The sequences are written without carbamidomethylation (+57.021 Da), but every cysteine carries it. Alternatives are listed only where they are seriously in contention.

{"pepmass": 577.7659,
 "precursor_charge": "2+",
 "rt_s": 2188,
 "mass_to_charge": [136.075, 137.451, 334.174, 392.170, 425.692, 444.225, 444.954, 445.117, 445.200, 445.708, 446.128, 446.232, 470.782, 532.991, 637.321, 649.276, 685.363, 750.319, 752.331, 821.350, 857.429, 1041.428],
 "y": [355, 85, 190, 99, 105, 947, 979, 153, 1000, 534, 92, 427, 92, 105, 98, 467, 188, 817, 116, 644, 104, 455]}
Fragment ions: [(750.319, "y7+"), (821.350, "y8+"), (649.276, "y6+"), (1041.428, "y10+"), (136.075, "Y immonium"), (334.174, "b3+"), (392.170, "y3+")]
Plausible peptides:
#1 IGYATAADCGR	99%
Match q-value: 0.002
Protein match: IgGFc-binding protein (FCGBP, Q9Y6R7)
Termini: one end was not made by the enzyme
Order not fixed by the main ion series: G2-Y3, A6-D8, C9-R11

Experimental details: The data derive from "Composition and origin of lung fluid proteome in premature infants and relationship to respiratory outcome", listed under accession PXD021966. Source species: Homo sapiens. Conditions of this sample: material: tracheal aspirate; clinical group: intubated premature infant with lung injury. The digestion used trypsin. Instrument used: Q Exactive. Fragmentation used: HCD.